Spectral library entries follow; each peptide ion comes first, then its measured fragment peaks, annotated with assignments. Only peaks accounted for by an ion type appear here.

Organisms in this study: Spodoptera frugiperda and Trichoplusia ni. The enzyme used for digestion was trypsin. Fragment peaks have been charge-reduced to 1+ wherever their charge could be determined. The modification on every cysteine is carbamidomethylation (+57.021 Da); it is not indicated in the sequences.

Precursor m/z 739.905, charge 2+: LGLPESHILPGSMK
<peaks>
> 1195.615=1000 "y11"
> 519.260=964 "y5"
> 632.344=408 "y6"
> 147.113=374 "y1"
> 677.362=350 "internal PESHIL"
> 969.519=347 "y9"
> 129.102=303 "y1-H2O"
> 564.278=276 "internal PESHI"
> 110.072=271 "imm(H)"
> 130.086=233 "y1-NH3"
> 227.103=208 "internal PE"
> 882.488=202 "y8"
> 745.428=179 "y7"
> 171.113=170 "b2"
> 451.193=161 "internal PESH"
> 278.153=142 "y2"
> 199.108=138 "internal PE-CO"
> 1177.606=137 "y11-H2O"
> 501.250=130 "y5-H2O"
> 734.385=124 "b7"
> 1098.563=116 "y10"
> 960.551=112 "b9"
> 314.134=110 "internal PES"
> 847.466=104 "b8"
> 242.113=95 "internal PGS"
> 1478.806=93 "precursor"
> 338.182=91 "internal SHI"
> 225.098=89 "internal SH"
> 365.182=85 "y3"
> 819.475=74 "a8"
> 251.150=73 "internal HI"
> 373.155=72 "internal PGSM"
> 422.209=66 "y4"
> 217.082=61 "internal ES"
> 143.118=60 "a2"
</peaks>
Confidence: confident

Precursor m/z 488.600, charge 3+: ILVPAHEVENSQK
<peaks>
> 199.180=1000 "a2"
> 970.458=936 "y8"
> 1138.548=771 "y10"
> 110.072=645 "imm(H)"
> 227.175=565 "b2"
> 129.102=343 "y1-H2O"
> 833.399=332 "y7"
> 1041.495=316 "y9"
> 147.113=245 "y1"
> 704.356=244 "y6"
> 185.165=191 "internal LV-CO"
> 435.200=178 "internal PAHE"
> 130.086=158 "y1-NH3"
> 267.109=148 "internal HE"
> 1237.616=148 "y11"
> 1120.531=142 "y10-H2O"
> 306.156=140 "internal PAH"
> 534.268=129 "internal PAHEV"
> 605.286=124 "y5"
> 258.144=120 "y2-NH3"
> 209.103=111 "internal AH"
> 141.102=104 "internal PA-CO"
> 953.430=92 "y8-NH3"
> 249.098=91 "internal HE-H2O"
> 476.246=90 "y4"
> 663.309=89 "internal PAHEVE"
> 197.128=89 "internal VP"
> 169.097=87 "internal PA"
> 169.133=86 "internal VP-CO"
> 216.098=79 "internal SQ"
> 362.205=79 "y3"
> 816.379=65 "y7-NH3"
> 338.145=53 "internal AHE"
> 213.160=45 "internal LV"
> 257.161=44 "y2-H2O"
> 1024.469=44 "y9-NH3"
> 275.171=43 "y2"
> 815.390=40 "y7-H2O"
> 405.226=39 "internal VPAH"
> 459.220=36 "y4-NH3"
</peaks>
Confidence: confident

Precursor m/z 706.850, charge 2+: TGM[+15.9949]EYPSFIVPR
<peaks>
> 120.081=1000 "imm(F)"
> 815.478=841 "y7"
> 272.173=258 "y2"
> 136.076=246 "imm(Y)"
> 978.541=174 "y8"
> 175.119=168 "y1"
> 306.110=154 "b3"
> 1107.583=112 "y9"
> 255.145=97 "y2-NH3"
> 277.086=88 "internal M[+15.9949]E"
> 288.098=74 "b3-H2O"
> 435.155=69 "b4"
> 445.246=65 "internal PSFI"
> 371.240=59 "y3"
> 159.077=58 "b2"
> 332.160=54 "internal PSF"
> 242.114=47 "b3-CH4SO"
> 205.064=46 "internal GM[+15.9949]"
</peaks>
Confidence: confident

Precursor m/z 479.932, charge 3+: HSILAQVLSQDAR
<peaks>
> 576.273=1000 "y5"
> 246.156=912 "y2"
> 110.072=774 "imm(H)"
> 689.358=608 "y6"
> 175.119=582 "y1"
> 650.362=528 "b6"
> 522.304=496 "b5"
> 451.267=406 "b4"
> 201.123=289 "internal SI"
> 225.098=254 "b2"
> 173.129=225 "internal SI-CO"
> 338.181=222 "b3"
> 788.429=222 "y7"
> 200.103=203 "internal AQ"
> 228.134=159 "internal QV"
> 158.092=150 "y1-NH3"
> 749.427=148 "b7"
> 199.181=146 "internal IL-CO"
> 489.243=144 "y4"
> 530.304=131 "b10-H2O²⁺"
> 200.139=117 "internal QV-CO"
> 504.294=116 "b5-H2O"
> 183.113=112 "internal SI-H2O"
> 185.129=97 "internal LA"
> 361.183=96 "y3"
> 157.133=93 "internal LA-CO"
> 227.175=85 "internal IL"
</peaks>
Confidence: confident

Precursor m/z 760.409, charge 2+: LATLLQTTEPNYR
<peaks>
> 549.277=1000 "y4"
> 268.165=968 "b3-H2O"
> 1008.473=892 "y8"
> 880.415=792 "y7"
> 286.176=769 "b3"
> 1121.557=649 "y9"
> 185.128=455 "b2"
> 779.366=414 "y6"
> 381.249=351 "b4-H2O"
> 991.451=313 "y8-NH3"
> 215.139=306 "internal TL"
> 187.144=303 "internal TL-CO"
> 532.251=263 "y4-NH3"
> 175.119=257 "y1"
> 399.260=229 "b4"
> 990.463=223 "y8-H2O"
> 157.133=214 "a2"
> 242.150=210 "internal LQ"
> 678.319=172 "y5"
> 371.265=164 "a4"
> 227.175=144 "internal LL"
> 136.076=135 "imm(Y)"
> 1234.640=123 "y10"
> 328.222=121 "internal TLL"
> 199.180=121 "internal LL-CO"
> 212.103=114 "internal PN"
> 310.212=105 "internal TLL-H2O"
> 173.092=86 "internal AT"
> 1335.690=75 "y11"
> 197.128=75 "internal TL-H2O"
> 494.335=63 "b5-H2O"
> 862.399=62 "y7-H2O"
> 338.179=52 "y2"
> 158.092=48 "y1-NH3"
> 435.198=47 "y3-NH3"
> 1104.536=47 "y9-NH3"
> 375.167=47 "internal PNY"
</peaks>
Confidence: confident